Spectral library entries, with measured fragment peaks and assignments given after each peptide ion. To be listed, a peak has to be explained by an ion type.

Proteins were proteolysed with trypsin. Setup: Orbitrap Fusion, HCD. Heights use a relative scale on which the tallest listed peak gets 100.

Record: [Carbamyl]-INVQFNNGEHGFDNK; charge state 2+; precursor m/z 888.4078
120.08[15] (imm. F)
129.10[46] (a1)
147.11[19] (y1)
157.10[38] (b1)
186.12[20] (int NV-28)
214.12[13] (int NV)
228.13[45] (int VQ)
244.13[17] (y2-17)
261.16[41] (y2)
271.14[100] (b2)
342.18[11] (int NVQ)
370.21[42] (b3)
580.27[23] (y5)
695.30[12] (y12-17^2+)
717.33[25] (y6)
810.36[20] (y14^2+)
879.90[20] (precursor-17^2+)
903.39[15] (y8)
1017.44[15] (y9)
1131.48[26] (y10)
1261.52[12] (y11-17)
1278.55[36] (y11)
1389.58[32] (y12-17)
1406.60[18] (y12)
P(correct): 0.90